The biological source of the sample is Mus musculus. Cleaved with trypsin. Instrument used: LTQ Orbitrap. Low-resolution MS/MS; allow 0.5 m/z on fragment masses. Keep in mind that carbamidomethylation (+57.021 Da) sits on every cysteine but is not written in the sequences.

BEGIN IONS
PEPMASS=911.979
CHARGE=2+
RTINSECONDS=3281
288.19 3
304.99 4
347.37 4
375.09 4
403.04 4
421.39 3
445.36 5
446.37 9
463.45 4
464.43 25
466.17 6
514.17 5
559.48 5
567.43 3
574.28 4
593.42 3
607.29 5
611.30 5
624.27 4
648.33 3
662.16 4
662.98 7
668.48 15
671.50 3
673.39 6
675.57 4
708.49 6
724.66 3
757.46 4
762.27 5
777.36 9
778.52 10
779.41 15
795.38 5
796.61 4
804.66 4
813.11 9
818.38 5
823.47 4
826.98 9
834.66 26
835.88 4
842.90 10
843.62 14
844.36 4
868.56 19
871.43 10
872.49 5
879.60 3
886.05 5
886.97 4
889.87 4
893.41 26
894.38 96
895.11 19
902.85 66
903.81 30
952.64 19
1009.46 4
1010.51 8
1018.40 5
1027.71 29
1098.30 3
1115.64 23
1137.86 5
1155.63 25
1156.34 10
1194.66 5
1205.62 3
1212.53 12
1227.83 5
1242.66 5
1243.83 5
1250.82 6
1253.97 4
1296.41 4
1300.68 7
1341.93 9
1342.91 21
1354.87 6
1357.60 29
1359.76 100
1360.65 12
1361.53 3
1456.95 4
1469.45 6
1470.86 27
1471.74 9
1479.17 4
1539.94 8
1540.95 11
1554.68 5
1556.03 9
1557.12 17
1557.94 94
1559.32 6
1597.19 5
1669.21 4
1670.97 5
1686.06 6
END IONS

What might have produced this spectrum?
- HQSLGGQYGVQGFPTIK[Label:13C(6)] | 0.99

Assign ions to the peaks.
b13 = 1359.76, y15 = 1557.94, prec-H2O^2 = 902.85, b10 = 1027.71, y14 = 1470.86, y16-H2O^2 = 834.66, b11 = 1155.63, y4 = 464.43, y10 = 1115.64, y9 = 952.64, y6 = 668.48, y16^2 = 843.62, b13 13C = 1360.65, b12 = 1212.53, y7-H2O = 778.52, b8 = 871.43, y14 13C = 1471.74, y4-H2O = 446.37, b10-NH3 = 1010.51, y12 = 1300.68, y16 = 1686.06, b4 = 466.17, b7 = 708.49, b12-H2O = 1194.66, b16 = 1670.97, b8 13C = 872.49, b10-H2O = 1009.46, y5-H2O = 593.42

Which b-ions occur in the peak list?
b4, b7, b8, b10, b11, b12, b13 and b16.

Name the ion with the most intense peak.
The ion b13 accounts for m/z 1359.76: the first 13 residues (HQSLGGQYGVQGF), charge 1+.